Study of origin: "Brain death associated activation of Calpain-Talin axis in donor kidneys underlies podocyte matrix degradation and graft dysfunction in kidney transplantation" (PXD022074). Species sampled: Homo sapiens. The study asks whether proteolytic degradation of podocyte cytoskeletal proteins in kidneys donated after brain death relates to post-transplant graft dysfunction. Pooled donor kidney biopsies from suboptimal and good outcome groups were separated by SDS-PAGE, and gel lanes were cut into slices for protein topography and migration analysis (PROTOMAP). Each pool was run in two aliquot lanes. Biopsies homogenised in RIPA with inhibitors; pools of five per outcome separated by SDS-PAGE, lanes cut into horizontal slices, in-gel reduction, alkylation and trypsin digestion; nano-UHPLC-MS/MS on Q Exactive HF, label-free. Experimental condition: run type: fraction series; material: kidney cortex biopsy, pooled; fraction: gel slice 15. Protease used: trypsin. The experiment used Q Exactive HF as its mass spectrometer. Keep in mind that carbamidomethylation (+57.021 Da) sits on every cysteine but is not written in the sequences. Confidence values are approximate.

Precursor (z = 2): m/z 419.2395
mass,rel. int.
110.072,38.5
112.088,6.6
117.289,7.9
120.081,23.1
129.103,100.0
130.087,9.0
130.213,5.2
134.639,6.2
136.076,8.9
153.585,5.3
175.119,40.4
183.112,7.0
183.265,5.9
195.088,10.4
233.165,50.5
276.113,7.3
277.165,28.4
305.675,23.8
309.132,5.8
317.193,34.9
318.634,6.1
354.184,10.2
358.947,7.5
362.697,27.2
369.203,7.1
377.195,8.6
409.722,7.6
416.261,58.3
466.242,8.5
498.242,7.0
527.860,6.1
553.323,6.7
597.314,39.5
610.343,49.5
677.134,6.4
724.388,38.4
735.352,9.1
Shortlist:
- INGHVAAR (99%)
Molecular formula: C35H60N14O10; Species: Homo sapiens; Measured neutral mass: 836.464 Da
Interpreted peaks:
ion	m/z
y4	416.261
y6	610.343
y1	175.119
imm. H	110.072
y7	724.388
y3	317.193
y5 2+	277.165
y7 2+	362.697
y6 2+	305.675
internal GH	195.088
y7-NH3 2+	354.184
y5	553.323
imm. R-NH3	112.088
internal NGH	309.132